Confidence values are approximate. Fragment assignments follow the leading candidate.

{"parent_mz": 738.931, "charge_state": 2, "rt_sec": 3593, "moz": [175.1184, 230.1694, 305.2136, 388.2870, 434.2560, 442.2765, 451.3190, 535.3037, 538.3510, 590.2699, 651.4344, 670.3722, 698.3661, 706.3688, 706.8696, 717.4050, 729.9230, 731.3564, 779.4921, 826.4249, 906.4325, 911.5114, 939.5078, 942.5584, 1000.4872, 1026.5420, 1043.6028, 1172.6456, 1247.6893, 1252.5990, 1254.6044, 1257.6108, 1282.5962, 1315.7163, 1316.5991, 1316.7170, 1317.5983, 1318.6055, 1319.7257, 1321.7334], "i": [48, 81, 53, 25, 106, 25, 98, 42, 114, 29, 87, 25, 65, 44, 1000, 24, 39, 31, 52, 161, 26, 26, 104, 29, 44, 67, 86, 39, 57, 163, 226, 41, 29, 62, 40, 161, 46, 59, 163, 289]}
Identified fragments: y1 = 451.3190, y2 = 538.3510, y3 = 651.4344, y4 = 779.4921, y5 = 942.5584, y6 = 1043.6028, b1 = 434.2560, b2 = 535.3037, b3 = 698.3661, b4 = 826.4249, b5 = 939.5078, b6 = 1026.5420, a3 = 670.3722, a5 = 911.5114, prec-H2O(2+) = 729.9230, cleaved tag = 305.2136
Suggested sequence: [TMTpro]-ETYQLSK[TMTpro]
Posterior probability: 99%
Intensity explained: 30%
Bonds covered: 6 of 6
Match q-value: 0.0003
Observed mass: 1475.847 Da

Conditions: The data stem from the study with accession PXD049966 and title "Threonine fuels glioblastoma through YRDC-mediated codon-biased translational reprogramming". The specimen is from Homo sapiens. Experimental condition: strain: GSC456; material: glioblastoma stem cells; health: glioblastoma; fraction: 04. The digest was prepared with trypsin. Which instrument and fragmentation? Orbitrap Fusion Lumos and HCD.